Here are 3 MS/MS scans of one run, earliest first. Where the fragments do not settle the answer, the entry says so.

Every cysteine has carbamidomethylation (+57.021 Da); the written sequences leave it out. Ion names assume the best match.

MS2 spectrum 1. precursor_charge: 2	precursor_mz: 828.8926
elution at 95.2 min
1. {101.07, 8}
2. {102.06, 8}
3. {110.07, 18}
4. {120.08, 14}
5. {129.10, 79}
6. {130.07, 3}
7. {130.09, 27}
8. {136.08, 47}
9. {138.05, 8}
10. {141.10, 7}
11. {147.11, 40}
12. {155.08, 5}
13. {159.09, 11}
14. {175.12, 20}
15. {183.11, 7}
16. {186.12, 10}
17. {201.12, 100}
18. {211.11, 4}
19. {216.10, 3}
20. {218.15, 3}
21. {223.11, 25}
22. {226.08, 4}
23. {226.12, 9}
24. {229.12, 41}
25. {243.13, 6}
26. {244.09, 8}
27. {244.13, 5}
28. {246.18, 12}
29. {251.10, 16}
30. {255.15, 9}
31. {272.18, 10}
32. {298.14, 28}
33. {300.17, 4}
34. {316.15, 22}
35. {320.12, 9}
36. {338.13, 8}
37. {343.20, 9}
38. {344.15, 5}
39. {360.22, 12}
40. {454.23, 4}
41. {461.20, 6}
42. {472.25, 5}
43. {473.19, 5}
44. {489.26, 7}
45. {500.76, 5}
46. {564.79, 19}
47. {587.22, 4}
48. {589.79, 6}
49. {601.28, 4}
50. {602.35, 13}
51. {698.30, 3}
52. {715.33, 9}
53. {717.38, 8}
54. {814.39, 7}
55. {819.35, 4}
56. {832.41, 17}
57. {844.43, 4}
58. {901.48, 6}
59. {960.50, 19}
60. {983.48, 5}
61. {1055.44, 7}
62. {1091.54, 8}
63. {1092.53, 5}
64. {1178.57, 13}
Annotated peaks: imm E = 102.06, y1-H2O+ = 129.10, y1-NH3+ = 130.09, imm Y = 136.08, y1+ = 147.11, a2+ = 201.12, b2-H2O+ = 211.11, int. EN-CO = 216.10, int. SY-CO = 223.11, int. EN-H2O = 226.08, b2+ = 229.12, int. LE = 243.13, int. EN = 244.09, int. KD = 244.13, y2+ = 246.18, int. SY = 251.10, b3-H2O+ = 298.14, b3+ = 316.15, int. SYS-H2O = 320.12, int. SYS = 338.13, y3-NH3+ = 343.20, int. DDL = 344.15, y3+ = 360.22, b4-H2O+ = 461.20, int. DDLE = 473.19, y4+ = 489.26, y10++ = 589.79, y5+ = 602.35, y6+ = 717.38, y7-H2O+ = 814.39, y7+ = 832.41, y8+ = 960.50, b9+ = 1055.44, y9+ = 1091.54, y10+ = 1178.57
Suggested sequence: DLSYSMKDDLENVK
Estimated probability: 99%
Mass error: -0.4 ppm
Cleavages seen: 12 of 13
Protein: Integrin beta-1 (ITGB1, P05556)
Order not shown by the fragments: D1-L2

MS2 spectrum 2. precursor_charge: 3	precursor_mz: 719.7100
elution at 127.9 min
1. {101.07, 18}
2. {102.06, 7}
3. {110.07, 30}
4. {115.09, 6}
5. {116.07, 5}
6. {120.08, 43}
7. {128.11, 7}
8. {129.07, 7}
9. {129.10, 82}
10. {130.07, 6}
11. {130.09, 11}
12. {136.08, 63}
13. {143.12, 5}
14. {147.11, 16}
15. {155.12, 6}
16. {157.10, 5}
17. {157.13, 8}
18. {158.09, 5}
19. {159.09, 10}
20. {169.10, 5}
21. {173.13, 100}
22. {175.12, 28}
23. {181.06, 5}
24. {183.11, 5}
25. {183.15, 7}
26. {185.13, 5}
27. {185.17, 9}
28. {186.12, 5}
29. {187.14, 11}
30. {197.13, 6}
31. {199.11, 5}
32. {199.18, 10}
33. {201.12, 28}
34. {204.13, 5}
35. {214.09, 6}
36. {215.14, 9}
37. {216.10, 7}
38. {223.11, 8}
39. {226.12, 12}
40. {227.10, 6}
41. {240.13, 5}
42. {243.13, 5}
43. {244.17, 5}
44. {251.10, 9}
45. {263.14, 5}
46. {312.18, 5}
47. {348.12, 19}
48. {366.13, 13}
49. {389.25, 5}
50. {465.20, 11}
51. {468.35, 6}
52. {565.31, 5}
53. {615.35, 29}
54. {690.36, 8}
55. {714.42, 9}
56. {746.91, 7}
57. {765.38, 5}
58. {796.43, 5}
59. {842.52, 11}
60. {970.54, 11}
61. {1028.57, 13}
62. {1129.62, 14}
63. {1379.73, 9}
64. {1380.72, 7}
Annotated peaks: imm E = 102.06, imm Y = 136.08, y1-NH3+ = 158.09, a2+ = 173.13, y1+ = 175.12, b2-H2O+ = 183.11, y3-H2O++ = 186.12, int. IT-CO = 187.14, int. VP = 197.13, int. PE-CO = 199.11, b2+ = 201.12, int. IT = 215.14, int. SY-CO = 223.11, int. PE = 227.10, int. EI = 243.13, int. SY = 251.10, int. YV = 263.14, int. DSY-H2O = 348.12, int. DSY = 366.13, y3+ = 389.25, int. VDSY = 465.20, y10++ = 565.31, y5+ = 615.35, y12++ = 690.36, y6+ = 714.42, y13++ = 746.91, y14++ = 796.43, y7+ = 842.52, y9+ = 1028.57, y10+ = 1129.62, y12+ = 1379.73
Suggested sequence: TVDSYVISYTGEKVPEITR
Estimated probability: 99%
Mass error: +3.7 ppm
Cleavages seen: 11 of 18
Protein: Tenascin (TNC, P24821)
Order not shown by the fragments: T1-V2, D3-Y5, S8-Y9, G11-E12, P15-E16, I17-T18

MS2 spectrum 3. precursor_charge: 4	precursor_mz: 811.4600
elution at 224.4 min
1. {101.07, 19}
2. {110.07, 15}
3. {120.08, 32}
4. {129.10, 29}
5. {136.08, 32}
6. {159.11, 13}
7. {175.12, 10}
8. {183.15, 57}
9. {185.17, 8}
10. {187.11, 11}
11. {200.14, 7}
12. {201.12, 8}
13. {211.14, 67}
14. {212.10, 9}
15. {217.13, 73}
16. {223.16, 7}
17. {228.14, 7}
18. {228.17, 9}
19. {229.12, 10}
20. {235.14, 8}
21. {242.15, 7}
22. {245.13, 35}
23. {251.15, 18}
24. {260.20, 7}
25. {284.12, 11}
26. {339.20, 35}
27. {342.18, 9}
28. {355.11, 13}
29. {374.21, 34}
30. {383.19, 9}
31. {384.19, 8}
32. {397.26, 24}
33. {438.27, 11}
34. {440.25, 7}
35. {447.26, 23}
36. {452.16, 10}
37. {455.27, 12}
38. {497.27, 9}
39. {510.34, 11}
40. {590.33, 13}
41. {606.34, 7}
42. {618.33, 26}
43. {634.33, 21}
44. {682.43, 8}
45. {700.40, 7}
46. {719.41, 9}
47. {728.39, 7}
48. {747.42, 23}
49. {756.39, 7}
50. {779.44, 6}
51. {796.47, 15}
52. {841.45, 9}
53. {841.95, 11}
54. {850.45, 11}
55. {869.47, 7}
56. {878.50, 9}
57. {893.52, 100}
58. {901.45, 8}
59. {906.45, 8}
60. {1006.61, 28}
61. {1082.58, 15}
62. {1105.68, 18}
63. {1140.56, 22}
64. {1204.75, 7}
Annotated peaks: imm Q = 101.07, imm H = 110.07, imm F = 120.08, y1-H2O+ = 129.10, imm Y = 136.08, int. PL-CO = 183.15, int. QV-CO = 200.14, int. EV-CO = 201.12, int. PL = 211.14, int. PN = 212.10, a2+ = 217.13, int. LH-CO = 223.16, int. QV = 228.14, int. EV = 229.12, int. LQ = 242.15, b2+ = 245.13, int. LH = 251.15, y2+ = 260.20, int. PGE = 284.12, int. PLQ = 339.20, b3+ = 342.18, int. PLY = 374.21, int. PGEV = 383.19, int. PNTA = 384.19, y3+ = 397.26, int. PLQV = 438.27, int. TPLQ = 440.25, y8++ = 447.26, b4+ = 455.27, int. PNTAL = 497.27, y4+ = 510.34, a5+ = 590.33, b5+ = 618.33, int. PNTALH = 634.33, y6+ = 682.43, y7-NH3+ = 779.44, y7+ = 796.47, b15-H2O++ = 841.45, b15-H2O++ M+1 = 841.95, b15++ = 850.45, y8+ = 893.52, b8+ = 901.45, y9+ = 1006.61, y10+ = 1105.68, y11+ = 1204.75
Suggested sequence: PFPLYPGEVLEKDITPLQVVLPNTALHLK with an M+1 precursor
Estimated probability: 75%
Other candidates: PFPLYPGEVLEKDITPLQ[Deamidated]VVLPNTALHLK, probability 15%
Either deamidation, or the instrument picked a heavier isotope.
Protein: Major vault protein (MVP, Q14764)

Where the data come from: Sample origin: Homo sapiens. Recorded for this sample: material: primary fibroblasts; treatment: interleukin 1-beta; extract: cytoplasmic fraction; method: Q Exactive, data-dependent, label-free. These are HCD spectra.